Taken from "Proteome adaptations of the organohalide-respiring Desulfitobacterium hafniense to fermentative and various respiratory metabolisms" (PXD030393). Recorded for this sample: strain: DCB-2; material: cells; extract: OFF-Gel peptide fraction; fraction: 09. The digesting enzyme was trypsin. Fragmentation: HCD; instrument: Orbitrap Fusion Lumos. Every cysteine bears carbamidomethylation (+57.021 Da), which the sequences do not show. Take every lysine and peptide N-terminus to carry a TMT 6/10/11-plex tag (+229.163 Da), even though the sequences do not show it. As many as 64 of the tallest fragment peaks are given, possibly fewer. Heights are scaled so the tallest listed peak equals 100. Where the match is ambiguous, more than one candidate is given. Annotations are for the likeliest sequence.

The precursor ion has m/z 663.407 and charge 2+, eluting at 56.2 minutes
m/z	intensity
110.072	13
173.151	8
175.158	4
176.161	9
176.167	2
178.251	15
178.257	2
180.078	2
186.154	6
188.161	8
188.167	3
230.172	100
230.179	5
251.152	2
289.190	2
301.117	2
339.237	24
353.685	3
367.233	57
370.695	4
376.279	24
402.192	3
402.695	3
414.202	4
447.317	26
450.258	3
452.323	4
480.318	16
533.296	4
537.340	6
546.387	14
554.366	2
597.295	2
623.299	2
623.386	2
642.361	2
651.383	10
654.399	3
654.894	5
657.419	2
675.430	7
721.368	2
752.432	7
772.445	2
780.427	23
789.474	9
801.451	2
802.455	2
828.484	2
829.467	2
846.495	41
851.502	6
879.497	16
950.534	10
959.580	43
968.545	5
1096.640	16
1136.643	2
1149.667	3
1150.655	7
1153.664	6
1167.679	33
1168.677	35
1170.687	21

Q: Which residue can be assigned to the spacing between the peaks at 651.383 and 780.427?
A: The gap amounts to 129.044; the matching residue is glutamate (E) at residue mass 129.043.

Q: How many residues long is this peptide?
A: The peptide is 8 residues long.

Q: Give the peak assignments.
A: y1 = 376.28, y2 = 447.32, y3 = 546.39, y4 = 675.43, y5 = 789.47, y6 = 846.50, y7 = 959.58, b1 = 367.23, b2 = 480.32, b3 = 537.34, b4 = 651.38, b5 = 780.43, b6 = 879.50, b7 = 950.53, y4-H2O = 657.42, y5-NH3 = 772.45, y6-H2O = 828.48, y6-NH3 = 829.47, a1 = 339.24, a2 = 452.32, a4 = 623.39, a5 = 752.43, a6 = 851.50, precursor-H2O++ = 654.40, precursor-NH3++ = 654.89, internal GNE = 301.12, internal LGNE = 414.20, H immonium = 110.07, intact tag = 230.17

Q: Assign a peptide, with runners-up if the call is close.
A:
1. HLGNEVAK, near certain